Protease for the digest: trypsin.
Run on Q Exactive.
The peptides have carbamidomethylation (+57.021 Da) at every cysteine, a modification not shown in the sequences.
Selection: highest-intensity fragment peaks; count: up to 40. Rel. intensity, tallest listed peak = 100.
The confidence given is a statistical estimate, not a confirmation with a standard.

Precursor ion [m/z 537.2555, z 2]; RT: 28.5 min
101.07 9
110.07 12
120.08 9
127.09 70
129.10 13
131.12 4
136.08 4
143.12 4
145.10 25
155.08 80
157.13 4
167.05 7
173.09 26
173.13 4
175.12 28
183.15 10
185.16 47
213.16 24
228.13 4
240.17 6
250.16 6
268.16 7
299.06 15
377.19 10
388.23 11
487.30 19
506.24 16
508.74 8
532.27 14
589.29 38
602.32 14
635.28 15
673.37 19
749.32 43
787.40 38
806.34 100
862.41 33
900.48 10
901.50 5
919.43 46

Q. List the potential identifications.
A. GPLGNEEMAR [almost certain]

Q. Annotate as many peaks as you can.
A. y1 (175.12); y3 (377.19); y4 (506.24); y5 (635.28); y6 (749.32); y7 (806.34); y8 (919.43); y9^2+ (508.74); b2 (155.08); b3 (268.16); b3-H2O (250.16); a2 (127.09); a3 (240.17)